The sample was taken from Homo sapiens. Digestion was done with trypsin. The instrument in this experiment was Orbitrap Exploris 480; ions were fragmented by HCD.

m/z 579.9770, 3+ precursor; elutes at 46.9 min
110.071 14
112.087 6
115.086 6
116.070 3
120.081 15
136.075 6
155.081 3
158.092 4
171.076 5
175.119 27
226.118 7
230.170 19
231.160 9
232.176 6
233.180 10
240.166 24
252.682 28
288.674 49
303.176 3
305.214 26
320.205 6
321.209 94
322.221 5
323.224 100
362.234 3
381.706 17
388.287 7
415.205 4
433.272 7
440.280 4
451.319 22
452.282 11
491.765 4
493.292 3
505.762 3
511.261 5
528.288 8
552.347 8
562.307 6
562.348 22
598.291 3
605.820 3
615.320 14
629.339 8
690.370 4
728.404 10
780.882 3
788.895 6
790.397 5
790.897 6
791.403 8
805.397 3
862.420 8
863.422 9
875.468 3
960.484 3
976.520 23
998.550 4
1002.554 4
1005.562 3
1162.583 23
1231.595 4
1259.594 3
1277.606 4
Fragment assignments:
175.119 → y_1
303.176 → y_2
528.288 → y_4
615.320 → y_5
728.404 → y_6
875.468 → y_7
976.520 → y_8
1162.583 → y_10
1277.606 → y_11
231.160 → b_1 2+
288.674 → b_2 2+
381.706 → b_4 2+
505.762 → b_6 2+
562.307 → b_7 2+
605.820 → b_8 2+
158.092 → y_1-NH3
511.261 → y_4-NH3
598.291 → y_5-NH3
1259.594 → y_11-H2O
112.087 → immonium R-NH3
120.081 → immonium F
305.214 → whole tag
Proposed peptide: (tmtpro)-RN(deam)AN(deam)TFISPQQR (very strong)
Theoretical neutral mass: 1736.9130 Da; From protein: Matrix Gla protein (MGP, P08493); Protein positions: 38-49; Protein's organism: Homo sapiens; Measured neutral mass: 1736.909 Da; Order not shown by the fragments: A3-N4, P9-Q10